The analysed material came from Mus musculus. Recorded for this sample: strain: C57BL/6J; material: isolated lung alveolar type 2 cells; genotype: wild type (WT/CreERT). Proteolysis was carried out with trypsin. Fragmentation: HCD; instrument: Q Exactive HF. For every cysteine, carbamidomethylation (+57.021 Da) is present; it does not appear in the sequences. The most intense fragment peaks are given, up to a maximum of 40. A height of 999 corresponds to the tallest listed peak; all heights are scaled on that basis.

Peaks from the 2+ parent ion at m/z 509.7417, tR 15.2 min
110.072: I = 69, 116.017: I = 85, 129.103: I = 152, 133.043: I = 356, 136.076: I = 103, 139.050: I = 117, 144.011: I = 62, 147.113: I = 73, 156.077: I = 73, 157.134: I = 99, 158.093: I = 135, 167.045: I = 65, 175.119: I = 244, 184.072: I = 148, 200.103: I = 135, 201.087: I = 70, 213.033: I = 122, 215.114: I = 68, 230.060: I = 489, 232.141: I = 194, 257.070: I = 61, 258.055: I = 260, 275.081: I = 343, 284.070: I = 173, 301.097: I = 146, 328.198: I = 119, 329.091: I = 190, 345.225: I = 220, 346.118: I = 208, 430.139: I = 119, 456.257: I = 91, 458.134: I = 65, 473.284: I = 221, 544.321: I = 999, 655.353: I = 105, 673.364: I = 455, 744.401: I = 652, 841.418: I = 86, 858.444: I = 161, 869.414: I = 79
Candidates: {"CNAEAQLGR": "secure, 99%"}
Modifications: only the fixed ones
Formula: C39H67N15O15S
Theoretical neutral mass: 1017.4662 Da
Intensity explained: 71%
Organism: Mus musculus
Neutral mass: 1017.469 Da
Order not shown by the fragments: none
Ion assignments:
- 544.321: y5+
- 744.401: y7+
- 673.364: y6+
- 133.043: a1+
- 275.081: b2+
- 258.055: b2-NH3+
- 175.119: y1+
- 473.284: y4+
- 345.225: y3+
- 346.118: b3+
- 232.141: y2+
- 329.091: b3-NH3+
- 858.444: y8+
- 200.103: int(AQ)
- 158.093: y1-NH3+
- 328.198: y3-NH3+
- 655.353: y6-H2O+
- 456.257: y4-NH3+
- 841.418: y8-NH3+
- 201.087: int(AE)
- 215.114: y2-NH3+
- 458.134: b4-NH3+
- 257.070: b2-H2O+